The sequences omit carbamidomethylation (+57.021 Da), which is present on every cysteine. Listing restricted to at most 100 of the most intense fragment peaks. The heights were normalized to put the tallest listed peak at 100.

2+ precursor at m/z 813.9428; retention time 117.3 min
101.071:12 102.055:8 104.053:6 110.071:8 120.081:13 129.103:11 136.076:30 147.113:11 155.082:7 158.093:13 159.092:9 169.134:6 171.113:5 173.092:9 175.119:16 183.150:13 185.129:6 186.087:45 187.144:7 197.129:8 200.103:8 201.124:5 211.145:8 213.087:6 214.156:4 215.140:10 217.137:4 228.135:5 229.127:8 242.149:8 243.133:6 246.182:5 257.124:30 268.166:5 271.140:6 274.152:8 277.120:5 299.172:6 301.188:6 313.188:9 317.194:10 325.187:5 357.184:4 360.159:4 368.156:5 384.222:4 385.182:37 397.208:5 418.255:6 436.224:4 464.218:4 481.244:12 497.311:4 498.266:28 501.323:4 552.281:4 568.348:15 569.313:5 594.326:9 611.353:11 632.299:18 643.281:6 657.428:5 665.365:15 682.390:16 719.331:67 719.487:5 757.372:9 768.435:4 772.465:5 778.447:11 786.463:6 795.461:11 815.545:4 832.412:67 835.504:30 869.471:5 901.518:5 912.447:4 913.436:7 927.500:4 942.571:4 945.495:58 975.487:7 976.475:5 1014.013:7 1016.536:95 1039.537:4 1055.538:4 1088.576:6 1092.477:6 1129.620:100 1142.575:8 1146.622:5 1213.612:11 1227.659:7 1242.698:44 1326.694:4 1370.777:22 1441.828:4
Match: NAAQILALISAEDAAR (firm)
Elemental formula: C69H119N21O24
Monoisotopic mass: 1625.8737 Da
Error: -1.6 ppm
Matched intensity: 65%
Cleavages seen: 11 of 15
Order not shown by the fragments: N1-A2, A11-D13
Explained peaks: [(175.119, "y1+"), (317.194, "y3+"), (632.299, "y6+"), (719.331, "y7+"), (832.412, "y8+"), (945.495, "y9+"), (1016.536, "y10+"), (1129.620, "y11+"), (1242.698, "y12+"), (1370.777, "y13+"), (1441.828, "y14+"), (186.087, "b2+"), (257.124, "b3+"), (385.182, "b4+"), (498.266, "b5+"), (611.353, "b6+"), (682.390, "b7+"), (795.461, "b8+"), (927.500, "y9-H2O+"), (368.156, "b4-NH3+"), (481.244, "b5-NH3+"), (594.326, "b6-NH3+"), (665.365, "b7-NH3+"), (778.447, "b8-NH3+"), (158.093, "a2+"), (229.127, "a3+"), (185.129, "LA internal"), (200.103, "AQ internal"), (201.124, "IS internal"), (214.156, "QI-CO internal"), (242.149, "QI internal"), (271.140, "AAQ internal"), (313.188, "AQI internal"), (384.222, "AAQI internal"), (101.071, "Imm-Q"), (102.055, "Imm-E")]

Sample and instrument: The proteins underwent trypsin digestion. The mass spectrometer used was Orbitrap Exploris 480, with HCD as the fragmentation method.